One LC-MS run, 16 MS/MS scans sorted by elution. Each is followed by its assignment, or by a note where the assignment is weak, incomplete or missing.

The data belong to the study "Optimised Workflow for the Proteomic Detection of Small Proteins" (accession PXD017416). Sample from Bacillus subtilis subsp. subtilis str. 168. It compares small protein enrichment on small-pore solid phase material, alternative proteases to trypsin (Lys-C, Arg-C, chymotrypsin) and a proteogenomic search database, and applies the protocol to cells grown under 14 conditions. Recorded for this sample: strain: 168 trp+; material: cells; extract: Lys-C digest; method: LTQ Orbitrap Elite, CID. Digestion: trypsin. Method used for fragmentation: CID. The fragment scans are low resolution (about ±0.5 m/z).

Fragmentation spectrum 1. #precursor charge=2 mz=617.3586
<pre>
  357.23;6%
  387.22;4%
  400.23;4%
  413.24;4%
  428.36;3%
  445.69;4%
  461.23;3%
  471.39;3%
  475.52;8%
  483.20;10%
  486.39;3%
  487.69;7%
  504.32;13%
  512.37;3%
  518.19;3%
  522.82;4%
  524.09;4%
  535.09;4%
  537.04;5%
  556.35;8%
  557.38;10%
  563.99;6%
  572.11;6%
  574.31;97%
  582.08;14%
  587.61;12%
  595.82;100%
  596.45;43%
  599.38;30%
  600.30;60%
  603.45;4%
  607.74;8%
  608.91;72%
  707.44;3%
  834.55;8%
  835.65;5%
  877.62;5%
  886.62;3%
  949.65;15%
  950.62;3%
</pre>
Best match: no reliable match
Measured neutral mass: 1232.703 Da

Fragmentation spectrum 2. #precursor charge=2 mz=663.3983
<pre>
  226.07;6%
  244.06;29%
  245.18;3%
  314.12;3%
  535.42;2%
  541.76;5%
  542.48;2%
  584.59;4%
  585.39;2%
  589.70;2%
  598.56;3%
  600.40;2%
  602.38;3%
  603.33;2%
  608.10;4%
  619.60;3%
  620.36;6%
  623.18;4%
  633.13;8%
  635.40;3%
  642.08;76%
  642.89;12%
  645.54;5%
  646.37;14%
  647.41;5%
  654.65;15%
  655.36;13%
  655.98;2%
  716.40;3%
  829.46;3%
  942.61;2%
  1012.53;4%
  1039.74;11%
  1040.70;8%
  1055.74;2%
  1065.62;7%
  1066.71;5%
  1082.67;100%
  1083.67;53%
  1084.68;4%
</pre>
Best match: K[Carbamyl]VLLLNSRDPK
How sure: 55%
Not ruled out: [Carbamyl]-KVLLLNSRDPK (prob. 35%)
Too few site-determining ions to place the modification firmly.
Species: Bacillus subtilis
Measured neutral mass: 1324.782 Da
Peak annotations (first sequence): y2-H2O = 226.07 | y2 = 244.06 | y5 = 602.38 | prec-H2O^2+ = 654.65 | prec-NH3^2+ = 655.36 | y6 = 716.40 | y7 = 829.46 | y8 = 942.61 | y9 = 1055.74 | b9-NH3 = 1065.62 | b9-NH3 isotope = 1066.71 | b9 = 1082.67 | b9 isotope = 1083.67

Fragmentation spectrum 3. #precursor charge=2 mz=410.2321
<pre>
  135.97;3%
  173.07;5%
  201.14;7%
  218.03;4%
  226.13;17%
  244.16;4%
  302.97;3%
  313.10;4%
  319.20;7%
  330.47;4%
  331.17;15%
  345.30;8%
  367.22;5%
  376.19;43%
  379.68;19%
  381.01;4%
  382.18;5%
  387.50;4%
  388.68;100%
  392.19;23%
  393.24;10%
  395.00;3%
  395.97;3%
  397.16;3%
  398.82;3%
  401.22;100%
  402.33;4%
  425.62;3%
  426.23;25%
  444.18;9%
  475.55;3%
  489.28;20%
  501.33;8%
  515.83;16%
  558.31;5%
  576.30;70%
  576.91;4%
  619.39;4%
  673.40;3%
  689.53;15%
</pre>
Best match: [Carbamyl]-SISLGTAK
How sure: 90%
Not ruled out: n/a
PTMs: carbamylation on the N-terminus
Error: -0.2 ppm
Backbone bonds with an ion: 7 of 7
Species: Bacillus subtilis
Measured neutral mass: 818.450 Da
Peak annotations: y2-NH3 = 201.14 | y2 = 218.03 | b2-H2O = 226.13 | b2 = 244.16 | b3-H2O = 313.10 | y3 = 319.20 | b3 = 331.17 | y7^2+ = 345.30 | y4 = 376.19 | prec-H2O^2+ = 401.22 | b4-H2O = 426.23 | b4 = 444.18 | y5 = 489.28 | b5 = 501.33 | y6-H2O = 558.31 | y6 = 576.30 | b7 = 673.40 | y7 = 689.53

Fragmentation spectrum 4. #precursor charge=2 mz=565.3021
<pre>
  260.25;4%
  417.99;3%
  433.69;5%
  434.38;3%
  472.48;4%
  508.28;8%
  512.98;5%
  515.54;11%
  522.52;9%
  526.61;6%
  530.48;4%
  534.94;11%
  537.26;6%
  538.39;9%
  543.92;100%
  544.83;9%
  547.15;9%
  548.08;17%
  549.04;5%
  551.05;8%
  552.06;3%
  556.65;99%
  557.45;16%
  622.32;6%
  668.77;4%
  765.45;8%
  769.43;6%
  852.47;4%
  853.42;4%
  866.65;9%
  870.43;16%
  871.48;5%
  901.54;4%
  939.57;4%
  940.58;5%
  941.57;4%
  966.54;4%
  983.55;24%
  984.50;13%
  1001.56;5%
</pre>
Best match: [Carbamyl]-GYTTRFTLK
How sure: 90%
Not ruled out: n/a
PTMs: carbamylation on the N-terminus
Error: -2.8 ppm
Backbone bonds with an ion: 7 of 8
Species: Bacillus subtilis
Measured neutral mass: 1128.590 Da
Peak annotations: y2 = 260.25 | y7^2+ = 433.69 | y4 = 508.28 | y8^2+ = 515.54 | prec-H2O^2+ = 556.65 | b5 = 622.32 | y6 = 765.45 | b6 = 769.43 | b7-H2O = 852.47 | y7 = 866.65 | b7 = 870.43 | b7 isotope = 871.48 | b8-NH3 = 966.54 | b8 = 983.55 | b8 isotope = 984.50

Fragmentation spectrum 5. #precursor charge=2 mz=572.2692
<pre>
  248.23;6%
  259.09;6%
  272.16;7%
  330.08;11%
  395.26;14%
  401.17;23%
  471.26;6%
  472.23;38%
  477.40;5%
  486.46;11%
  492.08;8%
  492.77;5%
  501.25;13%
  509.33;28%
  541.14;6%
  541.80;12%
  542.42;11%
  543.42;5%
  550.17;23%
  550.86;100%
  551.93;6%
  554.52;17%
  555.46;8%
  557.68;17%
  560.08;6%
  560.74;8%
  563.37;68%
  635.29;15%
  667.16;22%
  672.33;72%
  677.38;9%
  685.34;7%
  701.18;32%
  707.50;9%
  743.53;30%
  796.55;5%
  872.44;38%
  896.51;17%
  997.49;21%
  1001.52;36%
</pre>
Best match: [Carbamyl]-VEEAYNFTK
How sure: 90%
Not ruled out: n/a
PTMs: carbamylation on the N-terminus
Error: -0.5 ppm
Backbone bonds with an ion: 8 of 8
Species: Bacillus subtilis
Measured neutral mass: 1142.524 Da
Peak annotations: y2 = 248.23 | b2 = 272.16 | y3 = 395.26 | b3 = 401.17 | b4 = 472.23 | y8^2+ = 501.25 | y4 = 509.33 | prec-H2O^2+ = 563.37 | b5 = 635.29 | y5 = 672.33 | y6 = 743.53 | y7 = 872.44 | b7 = 896.51 | b8 = 997.49 | y8 = 1001.52

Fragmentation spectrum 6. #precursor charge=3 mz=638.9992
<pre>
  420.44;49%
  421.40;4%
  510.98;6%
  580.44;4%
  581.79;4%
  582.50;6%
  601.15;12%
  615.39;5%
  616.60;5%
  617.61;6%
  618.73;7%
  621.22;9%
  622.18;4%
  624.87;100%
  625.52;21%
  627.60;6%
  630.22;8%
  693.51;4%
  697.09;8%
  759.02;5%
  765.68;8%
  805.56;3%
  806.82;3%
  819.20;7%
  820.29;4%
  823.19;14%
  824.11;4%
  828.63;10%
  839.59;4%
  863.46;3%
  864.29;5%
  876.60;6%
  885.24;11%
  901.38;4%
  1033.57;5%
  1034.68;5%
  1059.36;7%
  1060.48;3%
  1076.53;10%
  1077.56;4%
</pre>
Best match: [Carbamyl]-AGVDHYFQDPVGRAVLK
How sure: 80%
Not ruled out: n/a
Measured neutral mass: 1913.976 Da
Peak annotations: y8^2+ = 420.44 | y16^3+ = 601.15 | y11^2+ = 615.39 | y6-H2O = 625.52 | y12^2+ = 697.09 | y13^2+ = 765.68 | y14^2+ = 823.19 | b15^2+ = 828.63 | y8 = 839.59 | b16^2+ = 885.24 | b9 = 1076.53 | b9 isotope = 1077.56

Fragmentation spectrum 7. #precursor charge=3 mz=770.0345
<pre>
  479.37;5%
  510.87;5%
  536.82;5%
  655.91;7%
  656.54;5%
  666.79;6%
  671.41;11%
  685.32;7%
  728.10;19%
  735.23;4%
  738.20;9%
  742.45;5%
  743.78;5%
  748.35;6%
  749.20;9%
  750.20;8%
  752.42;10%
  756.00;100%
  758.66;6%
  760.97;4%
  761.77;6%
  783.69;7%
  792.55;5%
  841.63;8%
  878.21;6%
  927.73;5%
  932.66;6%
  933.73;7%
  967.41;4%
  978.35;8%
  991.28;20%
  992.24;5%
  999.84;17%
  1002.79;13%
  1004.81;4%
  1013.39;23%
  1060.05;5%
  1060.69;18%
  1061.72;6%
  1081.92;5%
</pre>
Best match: FYDQK[Carbamyl]EPAVDDFNLHIADK
How sure: 25%
Not ruled out: [Carbamyl]-FYDQKEPAVDDFNLHIADK (prob. 10%); FYDQKEPAVDDFNLHIADK[Carbamyl] (prob. 5%)
Too few site-determining ions to place the modification firmly.
Measured neutral mass: 2307.082 Da
Peak annotations (first sequence): y9^2+ = 536.82 | y13^2+ = 728.10 | y15^2+ = 878.21 | y17^2+ = 999.84

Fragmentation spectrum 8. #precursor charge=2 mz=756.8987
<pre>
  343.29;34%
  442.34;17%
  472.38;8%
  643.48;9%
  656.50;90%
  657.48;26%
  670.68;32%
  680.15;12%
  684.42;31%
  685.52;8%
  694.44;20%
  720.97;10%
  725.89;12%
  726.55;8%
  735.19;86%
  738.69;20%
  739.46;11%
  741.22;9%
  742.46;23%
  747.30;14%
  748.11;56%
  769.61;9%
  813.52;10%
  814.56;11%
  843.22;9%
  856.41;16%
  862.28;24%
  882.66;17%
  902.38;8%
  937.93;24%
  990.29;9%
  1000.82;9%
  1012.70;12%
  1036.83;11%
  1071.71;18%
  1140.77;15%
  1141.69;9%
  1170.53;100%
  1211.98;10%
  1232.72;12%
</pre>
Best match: [Carbamyl]-TVEQAIEEGAVPVK
How sure: 85%
Not ruled out: n/a
PTMs: carbamylation on the N-terminus
Error: -0.2 ppm
Backbone bonds with an ion: 6 of 13
Species: Bacillus subtilis
Measured neutral mass: 1511.783 Da
Peak annotations: y3 = 343.29 | y4 = 442.34 | prec-H2O^2+ = 748.11 | b7 = 814.56 | b9 = 1000.82 | y10 = 1012.70 | b10 = 1071.71 | y11 = 1140.77 | y11 isotope = 1141.69 | b11 = 1170.53

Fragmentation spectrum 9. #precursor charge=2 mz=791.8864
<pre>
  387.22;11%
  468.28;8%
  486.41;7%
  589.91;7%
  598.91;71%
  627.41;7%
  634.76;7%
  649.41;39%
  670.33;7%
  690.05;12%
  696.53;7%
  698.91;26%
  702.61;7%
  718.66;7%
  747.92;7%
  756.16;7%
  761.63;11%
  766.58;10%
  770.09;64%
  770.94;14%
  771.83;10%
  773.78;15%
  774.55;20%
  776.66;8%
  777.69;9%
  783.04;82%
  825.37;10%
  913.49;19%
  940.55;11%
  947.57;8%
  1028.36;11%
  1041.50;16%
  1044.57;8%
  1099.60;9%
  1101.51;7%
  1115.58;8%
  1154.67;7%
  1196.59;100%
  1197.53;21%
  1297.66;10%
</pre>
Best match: [Carbamyl]-GISQITDEDISFSK
How sure: 30%
Not ruled out: n/a
Measured neutral mass: 1581.758 Da
Peak annotations: y4 = 468.28 | y6 = 696.53 | prec-H2O^2+ = 783.04 | y7 = 825.37 | y8 = 940.55 | y9 = 1041.50 | b10 = 1115.58 | y10 = 1154.67

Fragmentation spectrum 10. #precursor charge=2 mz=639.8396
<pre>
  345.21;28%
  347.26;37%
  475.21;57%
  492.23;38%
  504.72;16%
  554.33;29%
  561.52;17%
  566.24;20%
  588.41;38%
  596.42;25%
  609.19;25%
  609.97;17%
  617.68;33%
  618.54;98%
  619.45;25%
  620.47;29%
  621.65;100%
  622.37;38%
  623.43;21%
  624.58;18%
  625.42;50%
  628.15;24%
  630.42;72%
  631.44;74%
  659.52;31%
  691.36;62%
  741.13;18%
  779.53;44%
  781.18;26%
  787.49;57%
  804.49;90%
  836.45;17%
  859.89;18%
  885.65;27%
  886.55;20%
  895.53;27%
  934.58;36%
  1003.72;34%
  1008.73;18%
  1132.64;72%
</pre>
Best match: [Carbamyl]-STLFQALQAEK
How sure: 85%
Not ruled out: n/a
PTMs: carbamylation on the N-terminus
Error: +2.4 ppm
Backbone bonds with an ion: 8 of 10
Species: Bacillus subtilis
Measured neutral mass: 1277.665 Da
Peak annotations: b3 = 345.21 | y3 = 347.26 | y4 = 475.21 | b4 = 492.23 | y5 = 588.41 | b5 = 620.47 | y6 = 659.52 | b6 = 691.36 | y7 = 787.49 | b7 = 804.49 | y8 = 934.58 | b9 = 1003.72 | b10 = 1132.64

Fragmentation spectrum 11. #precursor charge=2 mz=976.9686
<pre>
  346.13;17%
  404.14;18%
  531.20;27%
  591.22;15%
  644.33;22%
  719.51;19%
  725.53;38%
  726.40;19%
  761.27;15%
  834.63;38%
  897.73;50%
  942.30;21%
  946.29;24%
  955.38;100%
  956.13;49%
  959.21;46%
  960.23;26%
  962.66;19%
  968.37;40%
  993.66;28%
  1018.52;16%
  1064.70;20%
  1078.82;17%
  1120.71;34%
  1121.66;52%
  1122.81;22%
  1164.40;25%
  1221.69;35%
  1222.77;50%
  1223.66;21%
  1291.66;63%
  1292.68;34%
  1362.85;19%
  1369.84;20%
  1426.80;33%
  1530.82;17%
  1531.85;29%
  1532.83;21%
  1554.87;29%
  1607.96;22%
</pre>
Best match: [Carbamidomethyl]-FDQTIC[Carbamidomethyl]LEQAVESVEK
How sure: 35%
Not ruled out: n/a
Measured neutral mass: 1951.923 Da
Peak annotations: b4-H2O = 531.20 | y5 = 591.22 | b5-H2O = 644.33 | y7 = 761.27 | prec-H2O^2+ = 968.37 | y9 = 1018.52 | b8 = 1064.70 | y11 = 1291.66 | y11 isotope = 1292.68 | b11 = 1362.85

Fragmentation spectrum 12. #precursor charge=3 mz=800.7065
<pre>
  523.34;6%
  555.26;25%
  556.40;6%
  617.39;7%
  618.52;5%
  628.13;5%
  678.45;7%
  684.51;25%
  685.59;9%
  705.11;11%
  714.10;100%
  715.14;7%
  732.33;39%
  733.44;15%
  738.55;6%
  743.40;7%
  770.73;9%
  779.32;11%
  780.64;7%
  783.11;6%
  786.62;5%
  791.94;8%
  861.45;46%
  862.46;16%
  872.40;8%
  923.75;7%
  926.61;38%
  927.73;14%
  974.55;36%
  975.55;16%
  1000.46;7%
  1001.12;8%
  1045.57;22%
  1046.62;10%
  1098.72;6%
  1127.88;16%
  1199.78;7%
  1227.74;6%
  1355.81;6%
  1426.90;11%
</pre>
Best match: [Carbamyl]-ERLIELEGDEQALEDC[Carbamidomethyl]FYK
How sure: 75%
Not ruled out: n/a
Measured neutral mass: 2399.098 Da
Peak annotations: y8^2+ = 523.34 | y4 = 617.39 | b11^2+ = 678.45 | b5 = 684.51 | b5 isotope = 685.59 | b12-H2O^2+ = 705.11 | b12^2+ = 714.10 | y5 = 732.33 | y5 isotope = 733.44 | b13^2+ = 770.73 | y6 = 861.45 | y6 isotope = 862.46 | y15^2+ = 923.75 | b7 = 926.61 | b7 isotope = 927.73 | y7 = 974.55 | y7 isotope = 975.55 | y8 = 1045.57 | y8 isotope = 1046.62 | b9 = 1098.72 | b18^2+ = 1127.88 | b10 = 1227.74 | b11 = 1355.81 | b12 = 1426.90

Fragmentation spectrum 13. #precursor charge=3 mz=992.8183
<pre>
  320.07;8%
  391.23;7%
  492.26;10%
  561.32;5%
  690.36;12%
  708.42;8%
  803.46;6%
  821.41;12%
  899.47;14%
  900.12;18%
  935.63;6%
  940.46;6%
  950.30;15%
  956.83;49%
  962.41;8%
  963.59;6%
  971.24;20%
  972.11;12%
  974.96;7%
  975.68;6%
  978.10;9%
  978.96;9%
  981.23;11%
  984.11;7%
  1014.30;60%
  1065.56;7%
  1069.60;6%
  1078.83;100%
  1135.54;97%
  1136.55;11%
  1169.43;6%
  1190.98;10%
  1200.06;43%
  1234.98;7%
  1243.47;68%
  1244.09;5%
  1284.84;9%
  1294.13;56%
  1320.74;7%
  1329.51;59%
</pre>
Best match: [Carbamidomethyl]-DFATSELEDNPAYQYAVVRNVLYNK
How sure: 40%
Not ruled out: n/a
Measured neutral mass: 2975.433 Da
Peak annotations: b2 = 320.07 | b3 = 391.23 | b4 = 492.26 | b5-H2O = 561.32 | b6-H2O = 690.36 | b6 = 708.42 | b7-H2O = 803.46 | b7 = 821.41 | y15^2+ = 899.47 | y24^3+ = 935.63 | b8 = 950.30 | y16^2+ = 956.83 | y17^2+ = 1014.30 | b9 = 1065.56 | y18-H2O^2+ = 1069.60 | y18^2+ = 1078.83 | y19^2+ = 1135.54 | y20-H2O^2+ or y20-NH3^2+ = 1190.98 | y20^2+ = 1200.06 | y21^2+ = 1243.47 | y22-H2O^2+ = 1284.84 | y22^2+ = 1294.13 | y23^2+ = 1329.51

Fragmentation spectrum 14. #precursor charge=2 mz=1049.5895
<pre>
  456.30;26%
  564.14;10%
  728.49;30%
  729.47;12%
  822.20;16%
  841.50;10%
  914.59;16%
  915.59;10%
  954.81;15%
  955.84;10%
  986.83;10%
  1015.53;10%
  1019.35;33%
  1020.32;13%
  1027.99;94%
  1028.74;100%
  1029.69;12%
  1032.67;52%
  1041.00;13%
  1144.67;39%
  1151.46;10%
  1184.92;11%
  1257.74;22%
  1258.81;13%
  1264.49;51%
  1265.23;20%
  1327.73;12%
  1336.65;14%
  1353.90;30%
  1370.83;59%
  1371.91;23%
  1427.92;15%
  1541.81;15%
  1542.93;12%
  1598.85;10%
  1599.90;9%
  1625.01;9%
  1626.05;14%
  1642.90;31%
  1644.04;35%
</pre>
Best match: [Carbamyl]-MVRVANSITELIGNTPIVK
How sure: 25%
Not ruled out: n/a
Measured neutral mass: 2097.164 Da
Peak annotations: y4 = 456.30 | y7 = 728.49 | y7 isotope = 729.47 | b15^2+ = 822.20 | y8 = 841.50 | b8 = 914.59 | b8 isotope = 915.59 | y9 = 954.81 | y9 isotope = 955.84 | b9 = 1015.53 | prec-H2O^2+ = 1041.00 | b10 = 1144.67 | y11 = 1184.92 | b11 = 1257.74 | b11 isotope = 1258.81 | b12 = 1370.83 | b12 isotope = 1371.91 | b13 = 1427.92 | b14 = 1541.81 | b14 isotope = 1542.93 | b15-H2O = 1625.01 | b15 = 1642.90 | b15 isotope = 1644.04

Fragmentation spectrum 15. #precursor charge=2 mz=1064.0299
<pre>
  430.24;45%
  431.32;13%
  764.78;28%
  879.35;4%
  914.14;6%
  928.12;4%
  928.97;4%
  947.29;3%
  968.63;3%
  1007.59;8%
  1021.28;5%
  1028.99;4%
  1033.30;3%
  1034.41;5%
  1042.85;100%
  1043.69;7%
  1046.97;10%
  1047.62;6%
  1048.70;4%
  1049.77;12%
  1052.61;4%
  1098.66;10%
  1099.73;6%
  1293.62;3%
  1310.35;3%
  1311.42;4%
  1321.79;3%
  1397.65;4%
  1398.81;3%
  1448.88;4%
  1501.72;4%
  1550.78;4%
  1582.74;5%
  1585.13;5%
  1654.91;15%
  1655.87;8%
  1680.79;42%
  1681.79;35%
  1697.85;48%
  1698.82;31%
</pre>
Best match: [Carbamyl]-AGEIADAFFNRSFLDPSVK
How sure: 25%
Not ruled out: n/a
Measured neutral mass: 2126.045 Da
Peak annotations: y4 = 430.24 | y4 isotope = 431.32 | y13^2+ = 764.78 | y16^2+ = 914.14 | b9-H2O = 947.29 | b14 = 1582.74 | b15-NH3 = 1680.79 | b15-NH3 isotope = 1681.79 | b15 = 1697.85 | b15 isotope = 1698.82

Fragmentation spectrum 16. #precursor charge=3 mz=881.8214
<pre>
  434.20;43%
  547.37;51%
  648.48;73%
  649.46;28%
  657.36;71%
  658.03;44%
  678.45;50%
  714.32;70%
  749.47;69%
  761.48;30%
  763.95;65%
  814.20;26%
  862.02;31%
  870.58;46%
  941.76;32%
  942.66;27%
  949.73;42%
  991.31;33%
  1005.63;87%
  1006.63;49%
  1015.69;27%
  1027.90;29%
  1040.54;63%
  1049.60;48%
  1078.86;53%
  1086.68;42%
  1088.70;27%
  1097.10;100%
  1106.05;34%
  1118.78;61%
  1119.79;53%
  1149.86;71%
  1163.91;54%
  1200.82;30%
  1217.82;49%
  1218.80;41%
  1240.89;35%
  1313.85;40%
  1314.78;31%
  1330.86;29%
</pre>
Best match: [Carbamyl]-SVLSSKVIDNNIIVLEDLTLDTAK
How sure: 30%
Not ruled out: SVLSSK[Carbamyl]VIDNNIIVLEDLTLDTAK (prob. 5%)
Too few site-determining ions to place the modification firmly.
Measured neutral mass: 2642.442 Da
Peak annotations (first sequence): y4 = 434.20 | y5 = 547.37 | y6 = 648.48 | y6 isotope = 649.46 | b12^2+ = 657.36 | b13^2+ = 714.32 | y7 = 761.48 | y9 = 1005.63 | y9 isotope = 1006.63 | b10 = 1086.68 | b20^2+ = 1106.05 | y10 = 1118.78 | y10 isotope = 1119.79 | b11 = 1200.82 | y11 = 1217.82 | y11 isotope = 1218.80 | b12 = 1313.85 | b12 isotope = 1314.78 | y12 = 1330.86